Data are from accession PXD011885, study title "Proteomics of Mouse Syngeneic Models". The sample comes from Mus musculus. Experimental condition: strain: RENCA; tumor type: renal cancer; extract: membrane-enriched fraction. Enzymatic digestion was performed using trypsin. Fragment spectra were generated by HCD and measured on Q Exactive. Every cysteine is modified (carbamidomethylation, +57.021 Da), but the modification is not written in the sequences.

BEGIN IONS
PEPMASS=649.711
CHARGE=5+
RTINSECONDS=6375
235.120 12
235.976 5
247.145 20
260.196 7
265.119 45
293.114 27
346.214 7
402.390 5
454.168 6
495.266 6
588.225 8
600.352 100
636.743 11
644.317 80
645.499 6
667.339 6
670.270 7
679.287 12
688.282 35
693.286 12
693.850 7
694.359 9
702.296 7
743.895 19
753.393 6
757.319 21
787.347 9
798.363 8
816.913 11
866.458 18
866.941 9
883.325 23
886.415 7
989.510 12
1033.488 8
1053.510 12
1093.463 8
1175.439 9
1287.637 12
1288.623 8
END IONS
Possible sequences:
- YEADEWDHEPLQVFVVPHSHNDPGWLK [0.90]
PTMs: none
Chemical formula: C150H206N38O44
Explained intensity: 73%
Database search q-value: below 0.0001
Measured neutral mass: 3243.519 Da
Order not fixed by the main ion series: Y1-E2, A3-E9, F14-V15, P17-H18, S19-D22, P23-W25
Peaks accounted for:
y_2 260.196
y_5 600.352
y_9 1053.510
y_11 1287.637
y_11(2+) 644.317
y_12(2+) 693.850
y_14(2+) 816.913
y_15(2+) 866.458
b_2 293.114
b_9 1175.439
b_9(2+) 588.225
b_10(2+) 636.743
b_11(2+) 693.286
b_12(2+) 757.319
b_26(3+) 1033.488
a_2 265.119
int(PH) 235.120
int(VF) 247.145
int(VFV) 346.214
int(SHND) 454.168
int(PHSHND) 688.282